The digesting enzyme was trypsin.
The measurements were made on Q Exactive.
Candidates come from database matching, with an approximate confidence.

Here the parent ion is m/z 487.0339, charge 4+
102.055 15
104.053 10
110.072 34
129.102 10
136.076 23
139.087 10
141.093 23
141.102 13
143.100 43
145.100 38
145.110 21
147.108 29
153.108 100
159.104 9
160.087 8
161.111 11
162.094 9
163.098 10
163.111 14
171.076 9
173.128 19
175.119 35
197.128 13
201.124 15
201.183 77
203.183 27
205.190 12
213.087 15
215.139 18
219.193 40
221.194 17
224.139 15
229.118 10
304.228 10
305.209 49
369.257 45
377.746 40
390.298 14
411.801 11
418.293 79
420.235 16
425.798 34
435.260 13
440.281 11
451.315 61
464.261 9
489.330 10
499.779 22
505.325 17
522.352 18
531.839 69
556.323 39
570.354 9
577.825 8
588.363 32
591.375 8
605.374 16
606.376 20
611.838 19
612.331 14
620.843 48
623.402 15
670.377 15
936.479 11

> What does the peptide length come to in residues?
Number of residues: 11.

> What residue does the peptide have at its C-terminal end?
Arginine, R.

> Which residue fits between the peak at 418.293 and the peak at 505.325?
They sit 87.032 apart, and that matches serine (S) (residue mass 87.032).

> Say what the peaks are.
imm E at 102.055, y1+ at 175.119, whole tag at 305.209, y3++ at 377.746, a1+ at 390.298, b1+ at 418.293, y4++ at 435.260, y5++ at 499.779, b2+ at 505.325, y6++ at 556.323, b3-H2O+ at 588.363, b3+ at 606.376, y7-H2O++ at 611.838, y7-NH3++ at 612.331, y7++ at 620.843, y8++ at 670.377

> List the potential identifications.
{"(+304.21)-ISTVELEDFK(+304.21)R": "99%"}